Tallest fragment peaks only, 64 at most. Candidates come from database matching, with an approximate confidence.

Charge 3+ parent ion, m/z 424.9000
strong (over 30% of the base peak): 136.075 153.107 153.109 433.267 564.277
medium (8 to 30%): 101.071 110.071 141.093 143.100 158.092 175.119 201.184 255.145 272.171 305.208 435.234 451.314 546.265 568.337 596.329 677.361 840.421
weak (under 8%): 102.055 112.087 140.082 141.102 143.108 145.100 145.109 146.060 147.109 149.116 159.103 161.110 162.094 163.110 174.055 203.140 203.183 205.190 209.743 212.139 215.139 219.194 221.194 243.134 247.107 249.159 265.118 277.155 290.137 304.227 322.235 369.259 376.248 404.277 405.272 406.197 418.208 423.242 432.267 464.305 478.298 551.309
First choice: (+304.21)-QYLEYPR
Confidence: almost certain
Chemical formula: C52[13C]7H89N14[15N]O16
Calculated mass: 1271.6817 Da
Neutral mass: 1271.678 Da
Matched peaks: 136.075 (Y immonium), 433.267 (b1), 564.277 (y4), 255.145 (y2-NH3), 175.119 (y1), 677.361 (y5), 435.234 (y3), 596.329 (b2), 272.171 (y2), 101.071 (Q immonium), 840.421 (y6), 546.265 (y4-H2O), 568.337 (a2), 158.092 (y1-NH3), 249.159 (internal YL-CO), 243.134 (internal LE), 405.272 (a1), 418.208 (y3-NH3), 102.055 (E immonium), 215.139 (internal LE-CO), 406.197 (internal YLE), 277.155 (internal YL), 112.087 (R-NH3 immonium)

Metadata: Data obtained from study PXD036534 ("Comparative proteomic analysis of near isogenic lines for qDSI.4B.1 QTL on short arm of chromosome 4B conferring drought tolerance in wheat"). Biological source: Triticum aestivum. Sample conditions: strain: near-isogenic line pair qDSI.4B.1-8; material: flag leaf; time: 7 days after anthesis; fraction: 8. Digestion was done with trypsin. The instrument used was Q Exactive HF.